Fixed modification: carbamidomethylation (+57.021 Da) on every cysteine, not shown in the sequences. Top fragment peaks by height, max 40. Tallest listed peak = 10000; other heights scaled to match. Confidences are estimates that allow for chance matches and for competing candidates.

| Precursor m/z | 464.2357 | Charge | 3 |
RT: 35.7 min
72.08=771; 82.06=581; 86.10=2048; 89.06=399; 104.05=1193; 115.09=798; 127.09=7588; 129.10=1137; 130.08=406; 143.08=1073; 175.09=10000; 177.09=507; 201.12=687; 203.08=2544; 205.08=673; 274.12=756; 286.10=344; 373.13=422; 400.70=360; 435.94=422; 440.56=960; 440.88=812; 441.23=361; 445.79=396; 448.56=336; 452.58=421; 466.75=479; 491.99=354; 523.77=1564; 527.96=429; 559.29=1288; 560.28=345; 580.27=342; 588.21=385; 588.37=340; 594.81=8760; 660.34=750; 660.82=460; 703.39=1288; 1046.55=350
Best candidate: AMAADDIDEIKAK
Probability: 99%
Molecular formula: C58H99N15O22S
Calculated mass: 1389.6810 Da
Mass error: +3.1 ppm
Share of listed intensity explained: 68%
Bonds covered: 6 of 12
Source protein: Heat shock 70 kDa protein, mitochondrial (L484_014800, W9SKK5)
Residues: 613-625
Observed mass: 1389.685 Da
Residues the ladder does not order: D5-I7, E9-K13
Annotation:
immonium L/I 86.10
immonium M 104.05
int AA-CO 115.09
y1-H2O 129.10
y1-NH3 130.08
int AA 143.08
a2 175.09
y2-NH3 201.12
b2 203.08
b3 274.12
y12+++ 440.56
y9++ 523.77
y10++ 559.29
y5 588.37
y11++ 594.81
y12++ 660.34
y6 703.39
y9 1046.55

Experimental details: Species sampled: Morus alba. Experimental condition: material: suspension culture cells; extract: total protein, phenol extraction, tryptic digest; treatment: control (unelicited); time: 72 h. Protein cleavage by trypsin. Acquisition details: instrument 6550 iFunnel Q-TOF LC/MS, fragmentation CID.